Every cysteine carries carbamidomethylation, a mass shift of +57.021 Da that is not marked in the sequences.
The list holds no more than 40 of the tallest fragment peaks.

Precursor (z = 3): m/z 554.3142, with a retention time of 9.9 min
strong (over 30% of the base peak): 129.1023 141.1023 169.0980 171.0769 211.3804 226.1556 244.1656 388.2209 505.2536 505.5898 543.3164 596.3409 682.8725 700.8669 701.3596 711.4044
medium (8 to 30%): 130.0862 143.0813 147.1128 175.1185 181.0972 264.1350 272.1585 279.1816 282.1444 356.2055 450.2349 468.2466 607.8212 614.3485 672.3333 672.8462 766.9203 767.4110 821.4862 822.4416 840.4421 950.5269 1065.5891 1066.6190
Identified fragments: 147.1128 = y1 +K | 244.1656 = y2 +P | 543.3164 = y5 +PTT | 272.1585 = y5 2+ | 614.3485 = y6 +A | 711.4044 = y7 +P | 356.2055 = y7 2+ | 840.4421 = y8 +E | 1065.5891 = y10 +PK | 682.8725 = y13 2+ +PTT | 766.9203 = y15 2+ +PA | 226.1556 = b2 +KP | 596.3409 = b6 | 821.4862 = b8 +PK | 950.5269 = b9 +E | 129.1023 = y1-H2O | 130.0862 = y1-NH3 | 822.4416 = y8-H2O | 279.1816 = b3-H2O | 700.8669 = b14-NH3 2+ | 141.1023 = internal PA-CO | 169.0980 = internal PA | 468.2466 = internal PAPTT
Proposed sequence: KPAPTTPKEPAPTTPK
P(correct): 0.99
PTMs: none; Formula: C75H125N19O23; Calculated mass: 1659.9196 Da; Share of listed intensity explained: 63%; Cleavages seen: 10 of 15; Species: Homo sapiens; Order not fixed by the main ion series: P4-T6, P7-K8, P12-T14

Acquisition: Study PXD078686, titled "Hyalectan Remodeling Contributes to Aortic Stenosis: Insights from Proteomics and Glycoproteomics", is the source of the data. The sample originates from Homo sapiens. Protease for the digest: trypsin. Fragmentation was carried out by HCD, with Q Exactive HF as the instrument.